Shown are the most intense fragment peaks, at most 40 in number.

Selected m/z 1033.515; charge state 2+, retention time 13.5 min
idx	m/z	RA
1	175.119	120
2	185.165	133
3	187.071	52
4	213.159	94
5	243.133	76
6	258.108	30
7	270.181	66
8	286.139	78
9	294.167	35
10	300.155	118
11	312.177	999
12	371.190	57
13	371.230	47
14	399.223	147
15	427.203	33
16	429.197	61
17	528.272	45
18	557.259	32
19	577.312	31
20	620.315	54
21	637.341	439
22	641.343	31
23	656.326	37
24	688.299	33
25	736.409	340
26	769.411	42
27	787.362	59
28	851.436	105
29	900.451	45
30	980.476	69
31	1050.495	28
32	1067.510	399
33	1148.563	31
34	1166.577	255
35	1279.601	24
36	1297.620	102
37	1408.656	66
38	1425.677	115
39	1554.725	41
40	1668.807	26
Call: IVGELEQMVSEDVPLDHR [high, 99%]
PTMs: none
Chemical formula: C88H144N24O31S
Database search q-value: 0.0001
Order not fixed by the main ion series: I1-V2, P14-L15
Fragment annotation:
175.119 → y1
185.165 → a2
187.071 → internal GE
213.159 → b2
243.133 → internal EL
258.108 → internal EQ
270.181 → b3
286.139 → internal VGE
294.167 → y2-H2O
300.155 → internal GEL
312.177 → y2
371.190 → internal LEQ
371.230 → a4
399.223 → b4
427.203 → y3
429.197 → internal GELE
620.315 → y5-NH3
637.341 → y5
641.343 → b6
736.409 → y6
769.411 → b7
851.436 → y7
900.451 → b8
980.476 → y8
1067.510 → y9
1148.563 → y10-H2O
1166.577 → y10
1279.601 → y11-H2O
1297.620 → y11
1408.656 → y12-NH3
1425.677 → y12
1554.725 → y13

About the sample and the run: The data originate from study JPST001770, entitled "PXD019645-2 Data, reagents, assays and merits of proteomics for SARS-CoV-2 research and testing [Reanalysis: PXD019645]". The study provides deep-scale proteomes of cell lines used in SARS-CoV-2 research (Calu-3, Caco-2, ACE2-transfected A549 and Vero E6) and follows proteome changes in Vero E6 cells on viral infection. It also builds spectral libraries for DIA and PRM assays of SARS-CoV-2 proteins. The digestion used trypsin. The experiment used Orbitrap Fusion Lumos as its mass spectrometer.